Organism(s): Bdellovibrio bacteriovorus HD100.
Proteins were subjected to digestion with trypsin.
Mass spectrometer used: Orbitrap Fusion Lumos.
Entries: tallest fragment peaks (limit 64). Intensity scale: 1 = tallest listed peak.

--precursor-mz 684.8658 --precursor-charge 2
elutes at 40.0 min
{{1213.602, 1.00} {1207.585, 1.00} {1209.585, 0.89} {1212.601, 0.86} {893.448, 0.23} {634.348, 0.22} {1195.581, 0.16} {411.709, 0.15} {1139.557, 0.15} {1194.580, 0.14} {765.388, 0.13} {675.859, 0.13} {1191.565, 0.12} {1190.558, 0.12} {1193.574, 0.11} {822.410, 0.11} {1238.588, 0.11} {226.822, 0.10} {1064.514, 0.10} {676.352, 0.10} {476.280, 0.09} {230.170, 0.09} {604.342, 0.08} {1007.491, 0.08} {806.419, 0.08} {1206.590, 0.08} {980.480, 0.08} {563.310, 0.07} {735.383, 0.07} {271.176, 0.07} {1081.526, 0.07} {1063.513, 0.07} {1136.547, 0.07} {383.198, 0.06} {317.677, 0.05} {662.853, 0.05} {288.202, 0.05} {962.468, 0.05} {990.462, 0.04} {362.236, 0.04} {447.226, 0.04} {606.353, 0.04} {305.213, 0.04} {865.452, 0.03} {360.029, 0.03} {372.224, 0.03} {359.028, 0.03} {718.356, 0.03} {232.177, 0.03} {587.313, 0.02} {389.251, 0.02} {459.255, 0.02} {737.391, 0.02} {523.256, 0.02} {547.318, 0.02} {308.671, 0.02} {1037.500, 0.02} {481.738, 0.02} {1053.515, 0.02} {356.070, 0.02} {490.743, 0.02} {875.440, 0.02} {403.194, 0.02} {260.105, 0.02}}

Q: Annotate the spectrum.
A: y2 +LR (288.202) | y3 +T (389.251) | y5 +AS (547.318) | y6 +G (604.342) | y7 +M (735.383) | y8 +A (806.419) | y9²⁺ +S (447.226) | y10 +N (1007.491) | b1 +(+304.21)-G (362.236) | b2 +N (476.280) | b3 +S (563.310) | b4 +A (634.348) | b5 +M (765.388) | b6 +G (822.410) | b7 +A (893.448) | b8 +S (980.480) | b9 +T (1081.526) | y2-NH3 (271.176) | y3-NH3 (372.224) | y6-NH3 (587.313) | y7-NH3 (718.356) | y10-NH3 (990.462) | b2-NH3 (459.255) | b7-H2O (875.440) | b8-H2O (962.468) | b9-H2O (1063.513) | a4 (606.353) | a5 (737.391) | a7 (865.452) | prec-H2O²⁺ (675.859) | prec-NH3²⁺ (676.352) | AMG internal (260.105) | whole tag (305.213)

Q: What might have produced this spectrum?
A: (+304.21)-GNSAMGASTLR (confidence 0.99)

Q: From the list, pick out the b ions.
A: b1, b2, b3, b4, b5, b6, b7, b8 and b9.

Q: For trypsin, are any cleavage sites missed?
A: Count: 0.